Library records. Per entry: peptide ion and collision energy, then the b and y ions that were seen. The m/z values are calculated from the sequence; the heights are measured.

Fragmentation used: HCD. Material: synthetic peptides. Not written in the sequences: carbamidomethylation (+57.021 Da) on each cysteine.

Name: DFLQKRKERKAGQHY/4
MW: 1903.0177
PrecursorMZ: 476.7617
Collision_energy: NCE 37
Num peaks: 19
182.081 29 y1
263.103 15 b2
319.140 20 y2
424.902 2 y10^3+
430.230 4 y7^2+
443.930 2 b10^3+
467.600 12 y11^3+
467.609 12 b11^3+
510.287 32 y12^3+
547.981 100 y13^3+
558.799 2 y9^2+
574.989 7 b14^3+
597.004 11 y14^3+
636.850 4 y10^2+
665.391 3 b10^2+
700.897 3 y11^2+
700.910 3 b11^2+
764.926 2 y12^2+
793.450 2 b13^2+

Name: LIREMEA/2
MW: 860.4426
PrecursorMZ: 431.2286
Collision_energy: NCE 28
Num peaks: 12
219.098 4 y2
227.175 8 b2
256.663 9 b4^2+
322.183 3 b5^2+
350.138 1 y3
383.277 16 b3
386.705 3 b6^2+
512.319 57 b4
635.282 93 y5
643.360 100 b5
748.366 50 y6
772.402 68 b6

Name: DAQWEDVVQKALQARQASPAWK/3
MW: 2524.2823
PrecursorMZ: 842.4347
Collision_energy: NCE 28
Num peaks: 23
147.113 58 y1
187.071 46 b2
315.130 100 b3
333.192 54 y2
501.209 24 b4
501.282 29 y4
588.314 9 y5
628.349 8 y11^2+
630.252 19 b5
663.867 7 y12^2+
727.915 19 y13^2+
745.279 9 b6
787.410 6 y7
791.944 37 y14^2+
841.478 53 y15^2+
844.347 13 b7
891.013 26 y16^2+
948.526 62 y17^2+
1013.047 74 y18^2+
1014.548 51 y9
1097.056 21 b20^2+
1106.087 46 y19^2+
1142.607 11 y10

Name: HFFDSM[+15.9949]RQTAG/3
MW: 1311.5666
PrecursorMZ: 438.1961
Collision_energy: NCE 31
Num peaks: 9
147.076 24 y2
285.135 100 b2
432.203 25 b3
469.203 17 b7^2+
532.284 11 y5
533.232 34 b8^2+
547.230 45 b4
583.756 21 b9^2+
634.262 9 b5

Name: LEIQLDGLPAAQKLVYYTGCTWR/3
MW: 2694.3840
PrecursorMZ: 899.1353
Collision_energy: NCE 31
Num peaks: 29
175.119 8 y1
243.134 100 b2
356.218 20 b3
361.198 3 y2
462.246 4 y3
484.277 20 b4
597.361 6 b5
622.277 5 y4
679.298 15 y5
712.388 5 b6
769.409 9 b7
780.346 22 y6
823.411 6 y13^2+
858.930 4 y14^2+
882.493 6 b8
907.456 77 y15^2+
943.409 27 y7
963.998 5 y16^2+
992.509 23 y17^2+
1050.023 44 y18^2+
1106.472 57 y8
1170.594 16 y20^2+
1205.541 33 y9
1227.136 8 y21^2+
1318.625 27 y10
1446.720 7 y11
1574.778 5 y12
1645.816 4 y13
1813.905 7 y15

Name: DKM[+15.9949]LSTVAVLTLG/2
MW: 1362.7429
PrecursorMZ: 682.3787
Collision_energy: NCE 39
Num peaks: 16
189.123 87 y2
244.129 30 b2
290.171 20 y3
346.668 3 b6^2+
391.165 15 b3
396.202 20 b7^2+
403.255 2 y4
431.721 32 b8^2+
504.249 30 b4
588.321 5 b11^2+
591.281 14 b5
692.328 23 b6
791.397 46 b7
862.434 100 b8
961.502 44 b9
1074.586 5 b10

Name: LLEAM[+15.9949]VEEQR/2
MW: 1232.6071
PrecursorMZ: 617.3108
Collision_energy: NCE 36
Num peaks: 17
175.119 29 y1
227.175 100 b2
303.178 65 y2
330.669 1 y5^2+
356.218 19 b3
404.187 6 y6^2+
427.255 6 b4
432.220 45 y3
439.705 3 y7^2+
560.769 2 y9^2+
561.263 84 y4
574.291 2 b5
660.331 87 y5
807.367 31 y6
878.404 50 y7
1007.446 57 y8
1120.530 7 y9

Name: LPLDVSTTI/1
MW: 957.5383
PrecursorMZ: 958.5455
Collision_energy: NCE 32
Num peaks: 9
211.144 41 b2
233.150 6 y2
324.228 12 b3
334.197 1 y3
439.255 100 b4
538.324 35 b5
726.403 2 b7
827.451 5 b8
845.461 6 y8

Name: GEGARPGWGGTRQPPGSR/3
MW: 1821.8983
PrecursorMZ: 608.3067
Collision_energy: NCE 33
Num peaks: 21
175.119 34 y1
187.071 16 b2
244.093 9 b3
257.143 10 y5^2+
315.130 4 b4
416.225 11 y4
449.746 3 y8^2+
471.231 24 b5
506.768 6 y10^2+
513.278 49 y5
591.792 40 b12^2+
625.305 9 b7
628.318 6 y12^2+
641.337 20 y6
655.821 24 b13^2+
676.845 100 y13^2+
704.347 4 b14^2+
781.385 14 b16^2+
824.901 20 b17^2+
868.406 4 b9
925.427 3 b10

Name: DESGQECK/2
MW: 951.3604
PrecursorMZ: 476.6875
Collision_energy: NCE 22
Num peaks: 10
147.113 9 y1
245.077 62 b2
307.143 9 y2
332.109 9 b3
354.653 8 y6^2+
419.174 2 y7^2+
436.186 5 y3
564.245 4 y4
621.266 28 y5
708.298 100 y6

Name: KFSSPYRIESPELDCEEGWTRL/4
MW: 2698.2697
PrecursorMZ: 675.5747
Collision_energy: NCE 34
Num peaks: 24
132.102 28 y1
276.171 13 b2
288.203 16 y2
363.203 3 b3
389.251 39 y3
450.235 4 b4
525.737 3 y8^2+
554.793 12 b9^2+
575.330 27 y4
598.309 38 b10^2+
632.352 91 y5
646.835 5 b11^2+
711.357 100 b12^2+
718.337 6 y17^3+
761.394 49 y6
767.899 24 b13^2+
825.412 33 b14^2+
866.452 6 b7
890.437 21 y7
905.427 8 b15^2+
969.949 4 b16^2+
1050.467 8 y8
1108.579 4 b9
1195.611 6 b10